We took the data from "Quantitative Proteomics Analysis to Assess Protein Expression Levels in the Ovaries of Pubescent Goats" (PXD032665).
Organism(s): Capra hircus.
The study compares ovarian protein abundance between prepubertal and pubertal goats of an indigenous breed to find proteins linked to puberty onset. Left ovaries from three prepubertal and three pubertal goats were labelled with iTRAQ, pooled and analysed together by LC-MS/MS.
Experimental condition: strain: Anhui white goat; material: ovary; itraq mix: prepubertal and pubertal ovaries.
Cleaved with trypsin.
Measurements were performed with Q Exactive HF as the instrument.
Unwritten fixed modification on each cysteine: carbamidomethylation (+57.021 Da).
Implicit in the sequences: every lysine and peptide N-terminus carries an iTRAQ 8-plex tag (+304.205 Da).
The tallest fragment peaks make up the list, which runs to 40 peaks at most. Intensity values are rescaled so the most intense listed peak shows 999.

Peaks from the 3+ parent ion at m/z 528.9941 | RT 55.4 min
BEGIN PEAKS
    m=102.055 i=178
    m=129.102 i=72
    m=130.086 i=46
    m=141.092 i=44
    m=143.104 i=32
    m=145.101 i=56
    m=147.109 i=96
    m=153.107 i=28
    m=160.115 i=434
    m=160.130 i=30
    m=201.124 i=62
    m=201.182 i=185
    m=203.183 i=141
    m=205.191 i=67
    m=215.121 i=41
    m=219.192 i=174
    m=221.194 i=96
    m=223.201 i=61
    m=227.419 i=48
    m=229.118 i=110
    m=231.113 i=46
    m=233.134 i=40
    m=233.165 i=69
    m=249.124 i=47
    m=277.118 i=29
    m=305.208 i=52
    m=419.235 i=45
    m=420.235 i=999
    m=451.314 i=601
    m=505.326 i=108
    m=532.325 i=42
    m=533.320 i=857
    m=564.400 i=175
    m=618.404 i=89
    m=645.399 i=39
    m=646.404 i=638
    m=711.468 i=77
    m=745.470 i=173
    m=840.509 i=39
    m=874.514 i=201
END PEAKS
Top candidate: DIIVEFIK, 99%
PTMs: only the fixed ones; Chemical formula: C61[13C]14H125N15[15N]2O19; Precursor error: -9.0 ppm; Bond coverage: 7 of 7; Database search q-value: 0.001; Protein match: Pre-mRNA-splicing factor 38A (PRPF38A, A0A452FZB1); Location: 85-92; Taxon: Capra hircus; Order taken from the database: none
Identified fragments:
BEGIN PEAKS
    m=102.055 i=178 [imm(E)]
    m=129.102 i=72 [n/a]
    m=130.086 i=46 [n/a]
    m=141.092 i=44 [n/a]
    m=143.104 i=32 [n/a]
    m=145.101 i=56 [n/a]
    m=147.109 i=96 [n/a]
    m=153.107 i=28 [n/a]
    m=160.115 i=434 [n/a]
    m=160.130 i=30 [n/a]
    m=201.124 i=62 [internal-VE-CO]
    m=201.182 i=185 [n/a]
    m=203.183 i=141 [n/a]
    m=205.191 i=67 [n/a]
    m=215.121 i=41 [n/a]
    m=219.192 i=174 [n/a]
    m=221.194 i=96 [n/a]
    m=223.201 i=61 [n/a]
    m=227.419 i=48 [n/a]
    m=229.118 i=110 [internal-VE]
    m=231.113 i=46 [n/a]
    m=233.134 i=40 [n/a]
    m=233.165 i=69 [n/a]
    m=249.124 i=47 [internal-EF-CO]
    m=277.118 i=29 [internal-EF]
    m=305.208 i=52 [n/a]
    m=419.235 i=45 [n/a]
    m=420.235 i=999 [b1]
    m=451.314 i=601 [y1]
    m=505.326 i=108 [a2]
    m=532.325 i=42 [n/a]
    m=533.320 i=857 [b2]
    m=564.400 i=175 [y2]
    m=618.404 i=89 [a3]
    m=645.399 i=39 [n/a]
    m=646.404 i=638 [b3]
    m=711.468 i=77 [y3]
    m=745.470 i=173 [b4]
    m=840.509 i=39 [y4]
    m=874.514 i=201 [b5]
END PEAKS